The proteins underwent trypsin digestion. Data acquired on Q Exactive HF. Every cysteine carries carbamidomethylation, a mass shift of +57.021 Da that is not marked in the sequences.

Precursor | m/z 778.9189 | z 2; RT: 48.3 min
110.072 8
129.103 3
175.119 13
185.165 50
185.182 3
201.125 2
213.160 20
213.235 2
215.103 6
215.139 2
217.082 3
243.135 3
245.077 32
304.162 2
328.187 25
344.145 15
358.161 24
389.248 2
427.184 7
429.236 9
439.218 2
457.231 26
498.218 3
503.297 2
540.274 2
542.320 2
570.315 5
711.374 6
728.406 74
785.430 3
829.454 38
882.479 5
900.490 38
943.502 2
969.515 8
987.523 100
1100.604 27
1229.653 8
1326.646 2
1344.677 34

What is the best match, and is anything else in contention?
IVDELSATPQNTLR
Chance of being right: 99%
Not ruled out: none in contention

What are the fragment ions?
987.523 y9+; 728.406 y6+; 185.165 a2+; 900.490 y8+; 829.454 y7+; 1344.677 y12+; 245.077 internal DE; 1100.604 y10+; 457.231 b4+; 328.187 b3+; 358.161 internal DEL; 213.160 b2+; 344.145 internal VDE; 175.119 y1+; 429.236 a4+; 1229.653 y11+; 969.515 y9-H2O+; 711.374 y6-NH3+; 215.103 internal VD; 570.315 b5+; 882.479 y8-H2O+; 217.082 internal DE-CO; 243.135 internal EL; 503.297 y4+; 201.125 internal LS; 542.320 a5+; 389.248 y3+; 215.139 internal TL; 439.218 b4-H2O+